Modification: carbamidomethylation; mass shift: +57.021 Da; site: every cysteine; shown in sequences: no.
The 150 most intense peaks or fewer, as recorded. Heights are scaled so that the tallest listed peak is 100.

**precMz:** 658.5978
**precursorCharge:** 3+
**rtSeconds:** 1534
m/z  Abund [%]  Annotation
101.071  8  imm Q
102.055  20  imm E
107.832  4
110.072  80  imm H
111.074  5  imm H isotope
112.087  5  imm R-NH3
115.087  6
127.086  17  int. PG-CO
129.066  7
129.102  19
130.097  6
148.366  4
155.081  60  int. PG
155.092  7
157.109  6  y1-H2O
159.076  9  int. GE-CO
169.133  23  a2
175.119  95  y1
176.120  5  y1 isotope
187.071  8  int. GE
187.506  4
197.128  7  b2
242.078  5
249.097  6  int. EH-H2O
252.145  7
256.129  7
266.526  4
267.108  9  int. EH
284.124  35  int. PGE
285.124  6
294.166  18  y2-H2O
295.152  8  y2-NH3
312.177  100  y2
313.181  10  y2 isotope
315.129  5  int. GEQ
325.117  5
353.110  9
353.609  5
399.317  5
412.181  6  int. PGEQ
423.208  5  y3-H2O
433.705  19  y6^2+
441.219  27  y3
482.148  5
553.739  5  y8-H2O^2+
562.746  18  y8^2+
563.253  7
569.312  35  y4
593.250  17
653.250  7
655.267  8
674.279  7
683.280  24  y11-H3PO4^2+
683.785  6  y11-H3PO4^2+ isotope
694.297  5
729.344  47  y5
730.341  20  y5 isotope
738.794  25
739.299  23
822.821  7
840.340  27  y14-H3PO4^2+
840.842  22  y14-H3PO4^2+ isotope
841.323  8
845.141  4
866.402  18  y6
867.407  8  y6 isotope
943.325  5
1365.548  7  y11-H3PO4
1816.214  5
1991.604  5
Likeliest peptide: VPGEQGS(+79.97)DEEHCKEHR [99%]
Calculated monoisotopic mass: 1972.7735 Da | Precursor error: -1.0 ppm | Explained intensity: 77% | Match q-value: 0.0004 | Protein match: Protein timeless homolog (TIMELESS, Q9UNS1) | Residues: 1115-1130 | Neutral mass: 1972.772 Da

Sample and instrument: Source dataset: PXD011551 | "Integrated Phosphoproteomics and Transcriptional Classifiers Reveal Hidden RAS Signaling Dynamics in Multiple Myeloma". Sample: Homo sapiens. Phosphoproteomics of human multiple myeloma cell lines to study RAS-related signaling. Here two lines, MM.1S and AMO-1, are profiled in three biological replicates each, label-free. Conditions of this sample: health: multiple myeloma; strain: MM.1S; extract: phosphopeptide enrichment (Fe3+-IMAC). Enzyme: trypsin. For these measurements the instrument was Q Exactive Plus and fragmentation was done by HCD.